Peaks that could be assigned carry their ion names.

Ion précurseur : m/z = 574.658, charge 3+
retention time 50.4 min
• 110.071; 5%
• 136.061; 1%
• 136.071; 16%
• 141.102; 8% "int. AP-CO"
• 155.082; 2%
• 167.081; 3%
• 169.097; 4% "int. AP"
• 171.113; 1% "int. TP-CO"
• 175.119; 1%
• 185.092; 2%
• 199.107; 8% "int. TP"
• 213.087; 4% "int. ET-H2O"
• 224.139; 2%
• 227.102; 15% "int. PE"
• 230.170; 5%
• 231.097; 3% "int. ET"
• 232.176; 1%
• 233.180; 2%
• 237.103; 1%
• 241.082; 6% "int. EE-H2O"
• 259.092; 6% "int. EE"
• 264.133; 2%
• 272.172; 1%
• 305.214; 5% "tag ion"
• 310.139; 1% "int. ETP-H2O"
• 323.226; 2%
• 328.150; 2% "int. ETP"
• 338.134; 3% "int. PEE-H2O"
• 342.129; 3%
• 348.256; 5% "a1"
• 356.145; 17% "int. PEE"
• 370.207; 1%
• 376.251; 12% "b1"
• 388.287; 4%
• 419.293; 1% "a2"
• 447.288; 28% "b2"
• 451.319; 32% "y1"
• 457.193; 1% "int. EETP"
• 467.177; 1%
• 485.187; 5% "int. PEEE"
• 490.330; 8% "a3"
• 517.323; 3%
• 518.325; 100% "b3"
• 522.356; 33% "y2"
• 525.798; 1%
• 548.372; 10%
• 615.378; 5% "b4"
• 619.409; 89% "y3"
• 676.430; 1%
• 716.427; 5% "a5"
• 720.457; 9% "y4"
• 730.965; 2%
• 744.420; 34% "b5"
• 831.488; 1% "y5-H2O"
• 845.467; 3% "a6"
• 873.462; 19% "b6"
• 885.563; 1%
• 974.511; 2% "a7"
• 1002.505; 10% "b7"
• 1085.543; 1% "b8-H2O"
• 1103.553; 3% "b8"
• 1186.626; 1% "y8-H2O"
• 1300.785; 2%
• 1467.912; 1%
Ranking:
1. (+304.21)-AAAPEEETPAK(+304.21) [confident]
PTMs: a TMTpro tag on the N-terminus and a TMTpro tag on K11
Elemental formula: C63[13C]14H126N14[15N]4O25
Species: Rattus norvegicus
Precursor neutral mass: 1720.952 Da
Residues the ladder does not order: none

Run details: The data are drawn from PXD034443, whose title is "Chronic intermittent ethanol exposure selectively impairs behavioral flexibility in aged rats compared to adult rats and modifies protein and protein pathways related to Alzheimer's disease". The sample comes from Rattus norvegicus. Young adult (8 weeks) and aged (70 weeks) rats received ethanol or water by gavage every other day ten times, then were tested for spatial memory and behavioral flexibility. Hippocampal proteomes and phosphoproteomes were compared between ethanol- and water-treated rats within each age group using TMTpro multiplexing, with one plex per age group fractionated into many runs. Recorded for this sample: material: hippocampus; time: aged (70 weeks old at start); extract: phosphopeptide enrichment; tmt mix: ethanol gavage and water gavage rats; fraction: 4. Protein digestion was performed with trypsin. Spectrometer: Q Exactive HF.